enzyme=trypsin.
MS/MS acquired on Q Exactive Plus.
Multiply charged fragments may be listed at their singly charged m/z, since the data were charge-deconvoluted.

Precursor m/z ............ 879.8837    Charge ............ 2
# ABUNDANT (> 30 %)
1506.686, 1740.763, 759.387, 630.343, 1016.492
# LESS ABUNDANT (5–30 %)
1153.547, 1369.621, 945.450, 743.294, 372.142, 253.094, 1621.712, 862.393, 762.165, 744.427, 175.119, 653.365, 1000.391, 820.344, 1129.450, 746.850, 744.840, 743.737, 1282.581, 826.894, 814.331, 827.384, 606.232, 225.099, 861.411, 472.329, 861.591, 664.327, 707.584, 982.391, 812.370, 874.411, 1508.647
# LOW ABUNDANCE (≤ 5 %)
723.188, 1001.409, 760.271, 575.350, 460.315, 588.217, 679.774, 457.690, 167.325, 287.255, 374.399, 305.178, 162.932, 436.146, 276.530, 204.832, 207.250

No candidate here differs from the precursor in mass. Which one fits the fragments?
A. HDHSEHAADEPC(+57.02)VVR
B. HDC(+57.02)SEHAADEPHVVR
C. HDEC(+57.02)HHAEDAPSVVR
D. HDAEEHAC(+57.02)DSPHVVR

Answer: A

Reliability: 99%
What each peak is:
* 175.119 = y1
* 630.343 = y5
* 759.387 = y6
* 874.411 = y7
* 945.450 = y8
* 1016.492 = y9
* 1153.547 = y10
* 1282.581 = y11
* 1369.621 = y12
* 1506.686 = y13
* 1621.712 = y14
* 253.094 = b2
* 606.232 = b5
* 743.294 = b6
* 814.331 = b7
* 1000.391 = b9
* 1129.450 = b10
* 744.840 = y13-H2O 2+
* 372.142 = b3-H2O
* 588.217 = b5-H2O
* 982.391 = b9-H2O
* 225.099 = a2
* 1001.409 = b9 13C